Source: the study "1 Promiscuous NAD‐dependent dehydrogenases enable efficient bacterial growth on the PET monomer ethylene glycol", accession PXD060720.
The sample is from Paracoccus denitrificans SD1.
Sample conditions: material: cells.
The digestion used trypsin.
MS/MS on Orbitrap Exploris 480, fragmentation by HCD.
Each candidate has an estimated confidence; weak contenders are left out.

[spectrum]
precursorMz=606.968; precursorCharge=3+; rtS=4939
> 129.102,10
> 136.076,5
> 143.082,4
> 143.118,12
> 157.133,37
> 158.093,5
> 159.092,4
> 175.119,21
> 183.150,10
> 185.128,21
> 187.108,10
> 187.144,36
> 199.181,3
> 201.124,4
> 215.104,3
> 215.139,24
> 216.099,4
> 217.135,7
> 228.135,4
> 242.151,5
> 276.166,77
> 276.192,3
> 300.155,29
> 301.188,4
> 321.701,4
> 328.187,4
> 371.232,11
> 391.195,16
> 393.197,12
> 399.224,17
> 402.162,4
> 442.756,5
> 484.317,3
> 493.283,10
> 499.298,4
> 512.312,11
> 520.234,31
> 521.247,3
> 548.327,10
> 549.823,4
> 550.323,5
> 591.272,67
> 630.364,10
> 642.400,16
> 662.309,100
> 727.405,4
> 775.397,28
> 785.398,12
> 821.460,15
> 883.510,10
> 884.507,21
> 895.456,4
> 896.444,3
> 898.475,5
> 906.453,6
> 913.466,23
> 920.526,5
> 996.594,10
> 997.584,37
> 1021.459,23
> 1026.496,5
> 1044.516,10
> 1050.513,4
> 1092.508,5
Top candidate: ALDVLNTADMLAAEDTR 99%
Modifications: none
Formula: C75H127N21O29S
Theoretical neutral mass: 1817.8829 Da
Share of listed intensity explained: 64%
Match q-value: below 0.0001
Species: Paracoccus denitrificans
Observed mass: 1817.882 Da
What each peak is: 175.119 is y1+ +R, 276.166 is y2+ +T, 391.195 is y3+ +D, 520.234 is y4+ +E, 591.272 is y5+ +A, 662.309 is y6+ +A, 775.397 is y7+ +L, 906.453 is y8+ +M, 1021.459 is y9+ +D, 1092.508 is y10+ +A, 185.128 is b2+ +AL, 300.155 is b3+ +D, 399.224 is b4+ +V, 512.312 is b5+ +L, 727.405 is b7+ +NT, 913.466 is b9+ +AD, 1044.516 is b10+ +M, 158.093 is y1-NH3+, 895.456 is b9-H2O+, 896.444 is b9-NH3+, 1026.496 is b10-H2O+, 157.133 is a2+, 371.232 is a4+, 484.317 is a5+, 143.082 is int. AA, 187.108 is int. DV-CO, 215.104 is int. DV, 216.099 is int. NT, 228.135 is int. LN, 328.187 is int. LDV, 402.162 is int. NTAD